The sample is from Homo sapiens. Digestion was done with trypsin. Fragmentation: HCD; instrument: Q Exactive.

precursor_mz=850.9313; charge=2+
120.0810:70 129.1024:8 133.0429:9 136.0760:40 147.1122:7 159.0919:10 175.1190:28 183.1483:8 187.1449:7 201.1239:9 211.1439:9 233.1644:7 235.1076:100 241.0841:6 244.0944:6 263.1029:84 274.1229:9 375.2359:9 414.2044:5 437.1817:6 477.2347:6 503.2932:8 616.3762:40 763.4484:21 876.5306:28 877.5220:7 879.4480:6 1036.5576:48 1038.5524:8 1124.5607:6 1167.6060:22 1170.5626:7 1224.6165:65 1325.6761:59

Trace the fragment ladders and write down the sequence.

The precursor's neutral mass is 1699.848 Da, given m/z 850.9313 and charge 2+.

y fragments, read from the C-terminus, starting with one water and one proton (19.018):
y1 175.1190: +156.1012 = R
y3 375.2359: +200.1169 = a gap, perhaps L/I + S, or T + V
y4 503.2932: +128.0573 = Q
y5 616.3762: +113.0830 = L/I
y6 763.4484: +147.0722 = F
y7 876.5306: +113.0822 = L/I
y8 1036.5576: +160.0270 = C(+57.02)
y9 1167.6060: +131.0484 = M
y10 1224.6165: +57.0105 = G
y11 1325.6761: +101.0596 = T
From the final y ion to the full peptide (MH+): 375.18 = a gap, not read here

Starting from a proton (1.007), the b series reads from the N-terminus:
b2 263.1029: +262.0956 = a gap, perhaps D + F, or M + M
b4 477.2347: +214.1318 = a gap, perhaps L/I + T

Joining the ladders at b 263.1029 and y 1325.6761: 113.08 = L/I

What the steps support is {262.0956}LTGMC[Carbamidomethyl]LFLQ{200.1169}R; they leave the rest open. L = Leu or Ile.

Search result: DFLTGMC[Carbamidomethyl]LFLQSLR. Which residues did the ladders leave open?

DF weighs 262.095, for the gap of 262.0956.
SL weighs 200.116, for the gap of 200.1169.
Whole peptide: calculated 1699.843 Da, measured 1699.848.

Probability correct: 99%
Fragment ions: 175.1190 = y_1; 375.2359 = y_3; 503.2932 = y_4; 616.3762 = y_5; 763.4484 = y_6; 876.5306 = y_7; 1036.5576 = y_8; 1167.6060 = y_9; 1224.6165 = y_10; 1325.6761 = y_11; 263.1029 = b_2; 477.2347 = b_4; 235.1076 = a_2; 201.1239 = internal SL; 274.1229 = internal C[Carbamidomethyl]L; 120.0810 = imm F; 133.0429 = imm C(cam)